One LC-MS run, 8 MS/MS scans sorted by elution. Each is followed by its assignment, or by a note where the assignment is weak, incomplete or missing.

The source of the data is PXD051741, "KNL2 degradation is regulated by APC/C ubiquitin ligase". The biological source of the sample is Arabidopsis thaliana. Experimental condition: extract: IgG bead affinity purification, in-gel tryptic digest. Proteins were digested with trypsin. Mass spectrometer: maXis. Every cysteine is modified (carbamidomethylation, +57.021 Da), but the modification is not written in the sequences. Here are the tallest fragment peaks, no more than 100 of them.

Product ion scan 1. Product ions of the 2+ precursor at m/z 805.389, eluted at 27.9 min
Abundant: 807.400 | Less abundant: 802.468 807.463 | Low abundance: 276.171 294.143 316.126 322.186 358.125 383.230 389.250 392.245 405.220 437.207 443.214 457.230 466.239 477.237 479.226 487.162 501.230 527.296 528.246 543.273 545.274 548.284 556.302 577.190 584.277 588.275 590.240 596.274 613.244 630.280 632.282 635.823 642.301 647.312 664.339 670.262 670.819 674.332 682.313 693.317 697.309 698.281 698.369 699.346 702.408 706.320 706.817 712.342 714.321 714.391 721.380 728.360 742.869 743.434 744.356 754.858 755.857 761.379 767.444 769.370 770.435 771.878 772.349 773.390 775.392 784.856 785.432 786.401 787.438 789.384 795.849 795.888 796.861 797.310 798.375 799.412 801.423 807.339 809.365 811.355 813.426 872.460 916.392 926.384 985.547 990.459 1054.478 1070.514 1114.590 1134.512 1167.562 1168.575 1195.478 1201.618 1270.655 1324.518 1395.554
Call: VVEDLKDESEQYR (prob. 99%)
Cleavages seen: 8 of 12 | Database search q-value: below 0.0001 | Order not shown by the fragments: E3-D4, S9-E10, Q11-R13
Interpreted peaks:
b(4) 443.21
y(3) 466.24
b(5) 556.30
y(9)++ 584.28
y(5) 682.31
y(11)-H2O++ 697.31
y(11)++ 706.32
y(11)++ 13C 706.82
y(12)++ 755.86
b(7) 799.41
y(6) 811.36
y(7) 926.38
y(8) 1054.48
y(9) 1167.56
y(9) 13C 1168.58

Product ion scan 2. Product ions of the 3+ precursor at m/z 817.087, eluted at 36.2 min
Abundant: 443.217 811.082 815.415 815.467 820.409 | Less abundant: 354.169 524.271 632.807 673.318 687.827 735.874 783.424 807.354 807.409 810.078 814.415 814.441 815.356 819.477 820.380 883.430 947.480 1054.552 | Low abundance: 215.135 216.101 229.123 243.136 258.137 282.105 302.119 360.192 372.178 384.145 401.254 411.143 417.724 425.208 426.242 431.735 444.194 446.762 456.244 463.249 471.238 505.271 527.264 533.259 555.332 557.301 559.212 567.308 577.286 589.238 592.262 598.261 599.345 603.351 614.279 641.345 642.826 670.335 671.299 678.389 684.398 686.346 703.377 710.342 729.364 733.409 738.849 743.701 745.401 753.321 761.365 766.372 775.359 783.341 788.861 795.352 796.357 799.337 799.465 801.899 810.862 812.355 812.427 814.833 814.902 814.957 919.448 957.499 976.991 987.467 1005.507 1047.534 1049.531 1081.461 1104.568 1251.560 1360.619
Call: ELEAIKPLYESQVDKENQTSK (prob. 90%)
Cleavages seen: 8 of 20 | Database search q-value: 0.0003 | Order not shown by the fragments: E1-L2, P7-D14, K15-E16, Q18-K21
Interpreted peaks:
a(2) 215.14
b(2) 243.14
b(3)-H2O 354.17
b(3) 372.18
y(7)++ 417.72
b(4)-H2O 425.21
b(4) 443.22
y(4) 463.25
y(5) 577.29
b(6) 684.40
y(12)-H2O++ 687.83
p-H2O+++ 811.08
y(15)++ 883.43
y(16)++ 947.48
b(18)-NH3++ 1049.53

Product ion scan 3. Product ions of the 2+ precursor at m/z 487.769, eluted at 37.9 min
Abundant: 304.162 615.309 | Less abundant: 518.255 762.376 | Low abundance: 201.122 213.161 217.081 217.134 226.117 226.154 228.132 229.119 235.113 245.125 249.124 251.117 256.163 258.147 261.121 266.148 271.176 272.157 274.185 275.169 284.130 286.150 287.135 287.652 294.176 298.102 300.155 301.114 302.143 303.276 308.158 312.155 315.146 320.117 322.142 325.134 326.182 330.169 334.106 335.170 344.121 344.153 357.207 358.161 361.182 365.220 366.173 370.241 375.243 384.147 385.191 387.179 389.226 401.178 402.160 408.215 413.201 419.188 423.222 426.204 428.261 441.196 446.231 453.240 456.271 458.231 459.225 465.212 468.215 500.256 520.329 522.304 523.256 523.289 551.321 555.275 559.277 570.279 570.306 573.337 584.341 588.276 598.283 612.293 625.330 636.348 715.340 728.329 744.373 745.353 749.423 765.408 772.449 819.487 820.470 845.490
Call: VIFPVDER (prob. 99%)
Cleavages seen: 5 of 7 | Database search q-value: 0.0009 | Order not shown by the fragments: V1-I2, E7-R8
Interpreted peaks:
b(2) 213.16
y(4)-NH3++ 251.12
y(2)-H2O 286.15
y(2)-NH3 287.14
y(2) 304.16
y(5)++ 308.16
int(PVD) 312.16
y(3)-H2O 401.18
y(3)-NH3 402.16
y(3) 419.19
int(PVDE) 441.20
int(FPVD) 459.23
y(4) 518.26
y(5)-NH3 598.28
y(5) 615.31
y(6)-H2O 744.37
y(6)-NH3 745.35
y(6) 762.38

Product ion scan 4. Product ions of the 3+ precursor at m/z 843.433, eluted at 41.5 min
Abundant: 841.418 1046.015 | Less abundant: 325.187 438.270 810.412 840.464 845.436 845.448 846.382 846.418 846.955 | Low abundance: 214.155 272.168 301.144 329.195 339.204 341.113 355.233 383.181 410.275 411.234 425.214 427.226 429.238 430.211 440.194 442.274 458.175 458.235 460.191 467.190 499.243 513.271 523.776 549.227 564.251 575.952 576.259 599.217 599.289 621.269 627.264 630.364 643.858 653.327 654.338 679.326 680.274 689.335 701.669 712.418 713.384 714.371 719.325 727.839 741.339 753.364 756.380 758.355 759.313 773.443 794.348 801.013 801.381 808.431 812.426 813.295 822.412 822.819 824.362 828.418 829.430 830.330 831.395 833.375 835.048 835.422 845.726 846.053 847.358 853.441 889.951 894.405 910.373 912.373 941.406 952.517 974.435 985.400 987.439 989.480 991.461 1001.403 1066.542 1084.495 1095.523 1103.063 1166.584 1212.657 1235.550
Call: VPQIPSQVQTQQEYETFPRPR (prob. 90%)
Cleavages seen: 7 of 20 | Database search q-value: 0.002 | Order not shown by the fragments: P5-Q7, V8-E15, T16-R19, P20-R21
Interpreted peaks:
y(2) 272.17
b(3) 325.19
int(PQI) 339.20
a(4) 410.28
b(4) 438.27
int(QQEY) 549.23
y(6) 773.44
y(20)+++ 810.41
y(14)++ 889.95
y(17)++ 1046.02
y(19)++ 1166.58

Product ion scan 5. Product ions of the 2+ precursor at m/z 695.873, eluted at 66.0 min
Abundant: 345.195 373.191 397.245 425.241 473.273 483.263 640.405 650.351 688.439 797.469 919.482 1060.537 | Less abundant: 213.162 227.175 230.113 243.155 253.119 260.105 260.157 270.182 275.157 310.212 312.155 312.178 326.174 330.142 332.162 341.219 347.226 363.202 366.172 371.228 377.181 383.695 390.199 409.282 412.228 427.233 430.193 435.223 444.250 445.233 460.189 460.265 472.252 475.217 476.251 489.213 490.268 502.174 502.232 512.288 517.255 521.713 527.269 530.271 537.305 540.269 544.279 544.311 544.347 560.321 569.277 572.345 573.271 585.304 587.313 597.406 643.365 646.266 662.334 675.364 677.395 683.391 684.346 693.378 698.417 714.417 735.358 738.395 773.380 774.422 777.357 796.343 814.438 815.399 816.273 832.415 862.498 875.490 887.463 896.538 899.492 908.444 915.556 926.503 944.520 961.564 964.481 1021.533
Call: MAGLVPVLYVNQS (prob. 90%)
Cleavages seen: 4 of 12 | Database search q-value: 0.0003 | Order not shown by the fragments: M1-G3, P6-Y9, V10-S13
Interpreted peaks:
b(3) 260.11
y(3)-H2O 330.14
a(4) 345.20
b(4) 373.19
y(4)-NH3 430.19
b(5) 472.25
y(8) 919.48
b(9)-H2O 926.50
b(9) 944.52

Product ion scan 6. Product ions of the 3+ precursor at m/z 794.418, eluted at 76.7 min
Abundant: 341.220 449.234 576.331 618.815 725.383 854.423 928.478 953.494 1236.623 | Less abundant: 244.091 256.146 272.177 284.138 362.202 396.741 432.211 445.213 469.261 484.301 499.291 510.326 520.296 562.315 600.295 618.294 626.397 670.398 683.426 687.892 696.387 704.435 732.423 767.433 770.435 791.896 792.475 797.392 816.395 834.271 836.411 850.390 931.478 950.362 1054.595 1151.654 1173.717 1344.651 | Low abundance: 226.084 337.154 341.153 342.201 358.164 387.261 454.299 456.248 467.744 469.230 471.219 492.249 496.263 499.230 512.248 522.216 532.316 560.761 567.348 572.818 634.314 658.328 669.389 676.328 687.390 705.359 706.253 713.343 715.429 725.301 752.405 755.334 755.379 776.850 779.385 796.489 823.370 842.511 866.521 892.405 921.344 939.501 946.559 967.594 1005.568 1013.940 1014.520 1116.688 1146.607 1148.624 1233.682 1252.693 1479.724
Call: LTSLLGFGINEPWVEYLSNTK (prob. 90%)
Cleavages seen: 9 of 20 | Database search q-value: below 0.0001 | Order not shown by the fragments: L1-F7, G8-I9, N10-E11, P12-W13, N19-K21
Interpreted peaks:
y(3) 362.20
y(4)-NH3 432.21
y(4) 449.23
b(5)-H2O 510.33
int(EPWV) 512.25
y(5) 562.32
b(6)-H2O 567.35
y(10)++ 618.82
a(7) 704.44
y(6) 725.38
b(7) 732.42
y(7)-H2O 836.41
y(7) 854.42
y(8) 953.49
y(10) 1236.62
y(12) 1479.72

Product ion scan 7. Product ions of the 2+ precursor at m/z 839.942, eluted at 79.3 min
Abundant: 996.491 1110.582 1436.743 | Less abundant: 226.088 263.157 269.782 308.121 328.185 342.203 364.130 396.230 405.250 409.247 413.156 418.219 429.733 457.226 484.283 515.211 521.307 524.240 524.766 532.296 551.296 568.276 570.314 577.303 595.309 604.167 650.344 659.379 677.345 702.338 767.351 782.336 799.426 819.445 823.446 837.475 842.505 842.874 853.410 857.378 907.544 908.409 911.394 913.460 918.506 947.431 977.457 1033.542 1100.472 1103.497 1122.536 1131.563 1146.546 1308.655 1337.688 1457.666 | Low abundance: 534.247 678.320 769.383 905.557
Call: EIVDLIDLYESLEK (prob. 90%)
Cleavages seen: 5 of 13 | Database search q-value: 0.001 | Order not shown by the fragments: E1-I2, D7-K14
Interpreted peaks:
b(3) 342.20
b(4) 457.23
b(5) 570.31
y(8) 996.49
y(11) 1337.69
y(12) 1436.74

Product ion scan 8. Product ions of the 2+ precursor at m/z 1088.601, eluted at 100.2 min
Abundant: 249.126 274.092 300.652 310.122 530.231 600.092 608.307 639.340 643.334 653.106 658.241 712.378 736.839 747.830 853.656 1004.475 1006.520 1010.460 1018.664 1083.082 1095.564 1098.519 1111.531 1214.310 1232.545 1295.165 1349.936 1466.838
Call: TPTPEIAPLFFEALELLFK (prob. 60%) / something else (prob. 40%)
Interpreted peaks:
b(6) 639.34
y(12) 1466.84